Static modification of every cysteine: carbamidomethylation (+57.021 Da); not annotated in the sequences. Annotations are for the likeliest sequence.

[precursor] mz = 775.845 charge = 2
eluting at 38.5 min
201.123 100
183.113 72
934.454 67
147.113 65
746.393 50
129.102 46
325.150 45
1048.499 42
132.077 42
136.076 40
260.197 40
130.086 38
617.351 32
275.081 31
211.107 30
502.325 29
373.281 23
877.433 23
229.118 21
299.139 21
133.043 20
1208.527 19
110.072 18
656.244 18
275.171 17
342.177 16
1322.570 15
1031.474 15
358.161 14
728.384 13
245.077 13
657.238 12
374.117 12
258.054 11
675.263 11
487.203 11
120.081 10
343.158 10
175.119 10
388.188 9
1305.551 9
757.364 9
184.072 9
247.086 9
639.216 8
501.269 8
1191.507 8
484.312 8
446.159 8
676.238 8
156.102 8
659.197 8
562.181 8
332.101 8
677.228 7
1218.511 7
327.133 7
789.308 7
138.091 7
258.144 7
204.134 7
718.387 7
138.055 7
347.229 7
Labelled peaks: 147.113 [y1 +K]; 260.197 [y2 +I]; 373.281 [y3 +L]; 502.325 [y4 +E]; 617.351 [y5 +D]; 746.393 [y6 +E]; 877.433 [y7 +M]; 934.454 [y8 +G]; 1048.499 [y9 +N]; 1208.527 [y10 +C]; 1322.570 [y11 +N]; 229.118 [b2 +EV]; 343.158 [b3 +N]; 129.102 [y1-H2O]; 130.086 [y1-NH3]; 484.312 [y4-H2O]; 728.384 [y6-H2O]; 1031.474 [y9-NH3]; 1191.507 [y10-NH3]; 1305.551 [y11-NH3]; 211.107 [b2-H2O]; 325.150 [b3-H2O]; 656.244 [b6-H2O]; 201.123 [a2]; 245.077 [int. ED]; 247.086 [int. NC-CO]; 275.081 [int. NC]; 332.101 [int. CNG]; 358.161 [int. DEL]; 374.117 [int. EDE]; 487.203 [int. EDEL]; 133.043 [Imm-C(cam)]
Top hit: EVNCNGMEDELIK
Probability: 99%
Modified residues: only the fixed ones; Molecular formula: C62H103N17O25S2; Intensity explained: 67%; Backbone bonds with an ion: 11 of 12; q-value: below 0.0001; Order not fixed by the main ion series: E1-V2

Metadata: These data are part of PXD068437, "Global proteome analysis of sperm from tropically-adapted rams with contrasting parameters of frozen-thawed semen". Sample from Ovis aries. Label-free shotgun proteomics of sperm from tropically adapted hair rams classified as high or low semen freezability based on the loss of post-thaw motility. Each ram contributed two pooled sperm samples, from odd- and even-numbered collection days, each run in technical duplicate. The aim was to find proteins linked to sperm cryotolerance. Digest: trypsin. The mass spectrometer was Q Exactive Plus.